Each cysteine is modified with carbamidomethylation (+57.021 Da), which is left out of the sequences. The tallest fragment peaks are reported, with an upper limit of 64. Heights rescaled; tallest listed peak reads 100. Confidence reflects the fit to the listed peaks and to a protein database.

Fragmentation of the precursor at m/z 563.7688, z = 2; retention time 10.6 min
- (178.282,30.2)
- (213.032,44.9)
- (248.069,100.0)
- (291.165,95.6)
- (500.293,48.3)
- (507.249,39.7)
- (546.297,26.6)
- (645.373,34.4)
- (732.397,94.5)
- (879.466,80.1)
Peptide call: SCFSQQK[GG]K (confidence 80%); else SCFSQQKK[GG] (confidence 10%)
Organism: Mus musculus
Precursor neutral mass: 1125.523 Da
Explained peaks (top candidate):
mz,ion
248.069,b2
732.397,y5
879.466,y6
500.293,y3-NH3
645.373,y4

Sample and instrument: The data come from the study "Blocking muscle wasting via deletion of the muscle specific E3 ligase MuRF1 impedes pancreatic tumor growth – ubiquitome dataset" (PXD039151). The sample comes from Mus musculus. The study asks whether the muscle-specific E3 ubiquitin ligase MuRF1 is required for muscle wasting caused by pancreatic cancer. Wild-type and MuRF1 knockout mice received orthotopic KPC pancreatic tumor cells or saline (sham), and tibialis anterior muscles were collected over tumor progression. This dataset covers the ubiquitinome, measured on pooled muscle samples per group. The protease used was trypsin. Mass spectrometer Orbitrap Fusion Lumos, fragmentation HCD.